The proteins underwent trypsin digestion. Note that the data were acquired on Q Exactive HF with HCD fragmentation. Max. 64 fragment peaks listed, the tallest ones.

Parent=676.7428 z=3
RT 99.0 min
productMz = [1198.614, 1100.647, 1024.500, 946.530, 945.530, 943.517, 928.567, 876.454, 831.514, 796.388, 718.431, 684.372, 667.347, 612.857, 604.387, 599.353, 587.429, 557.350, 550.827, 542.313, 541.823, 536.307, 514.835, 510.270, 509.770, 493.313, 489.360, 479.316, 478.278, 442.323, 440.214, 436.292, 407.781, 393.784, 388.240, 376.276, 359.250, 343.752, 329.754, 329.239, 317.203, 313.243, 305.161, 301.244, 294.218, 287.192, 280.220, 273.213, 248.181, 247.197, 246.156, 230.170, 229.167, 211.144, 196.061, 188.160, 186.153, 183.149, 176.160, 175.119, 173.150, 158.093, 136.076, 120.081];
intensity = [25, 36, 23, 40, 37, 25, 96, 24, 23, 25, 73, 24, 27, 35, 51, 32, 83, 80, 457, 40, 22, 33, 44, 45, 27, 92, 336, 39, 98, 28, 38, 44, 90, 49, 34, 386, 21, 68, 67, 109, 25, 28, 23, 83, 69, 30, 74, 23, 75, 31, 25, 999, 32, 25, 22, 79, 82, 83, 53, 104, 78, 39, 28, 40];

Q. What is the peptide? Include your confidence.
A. (+229.16)-K(+229.16)VQGNDPINDIK(+229.16) (confident, 99%)

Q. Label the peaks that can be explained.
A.
230.17	whole tag
550.83	b6^2
376.28	y1
489.36	y2
928.57	y6
493.31	b5^2
407.78	b3^2
587.43	b1
718.43	y4
294.22	b1^2
343.75	b2^2
604.39	y3
436.29	b4^2
542.31	b6-NH3^2
440.21	internal-NDPI
1100.65	b6
599.35	b7^2
831.51	y5
541.82	b6-H2O^2
359.25	y1-NH3